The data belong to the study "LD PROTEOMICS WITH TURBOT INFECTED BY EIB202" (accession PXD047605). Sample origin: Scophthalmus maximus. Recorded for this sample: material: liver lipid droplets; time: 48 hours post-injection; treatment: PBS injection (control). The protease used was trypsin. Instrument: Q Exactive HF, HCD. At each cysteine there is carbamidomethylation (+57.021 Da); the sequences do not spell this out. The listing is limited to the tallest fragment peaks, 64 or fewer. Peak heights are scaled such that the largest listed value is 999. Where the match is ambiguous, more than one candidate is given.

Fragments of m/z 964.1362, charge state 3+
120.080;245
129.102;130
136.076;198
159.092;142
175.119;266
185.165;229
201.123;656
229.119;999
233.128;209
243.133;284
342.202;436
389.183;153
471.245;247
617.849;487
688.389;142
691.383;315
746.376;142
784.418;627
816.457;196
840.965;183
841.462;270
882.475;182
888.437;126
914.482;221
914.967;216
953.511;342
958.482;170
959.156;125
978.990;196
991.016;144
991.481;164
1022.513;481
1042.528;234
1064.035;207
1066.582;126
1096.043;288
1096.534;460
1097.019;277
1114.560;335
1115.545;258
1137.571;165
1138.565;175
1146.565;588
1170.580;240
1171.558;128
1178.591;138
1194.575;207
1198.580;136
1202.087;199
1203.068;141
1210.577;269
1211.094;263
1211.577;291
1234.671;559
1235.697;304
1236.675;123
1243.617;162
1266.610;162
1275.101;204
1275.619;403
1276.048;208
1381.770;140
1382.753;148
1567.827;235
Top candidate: DLLEQTM(+15.99)SEM(+15.99)IGEFPALHQTIVAER (prob. 99%)
Chemical formula: C124H200N32O43S2
Precursor error: -0.7 ppm
Explained intensity: 61%
Cleavages seen: 17 of 24
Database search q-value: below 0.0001
Assignments:
ion	m/z
y1	175.119
y6	688.389
y7	816.457
y8	953.511
y9	1066.582
y11	1234.671
y11 2+	617.849
y12	1381.770
y12 2+	691.383
y14	1567.827
y14 2+	784.418
y15 2+	840.965
y16 2+	914.482
y17 2+	978.990
y18 2+	1022.513
y19 2+	1096.043
y20 2+	1146.565
y21 2+	1210.577
y22 2+	1275.101
b2	229.119
b3	342.202
b4	471.245
y16-CH4SO 2+	882.475
y19-CH4SO 2+	1064.035
y20-CH4SO 2+	1114.560
y21-CH4SO 2+	1178.591
y21-NH3 2+	1202.087
y22-NH3 2+	1266.610
a2	201.123
int(LE)	243.133
F immonium	120.080
y15 2+ 13C	841.462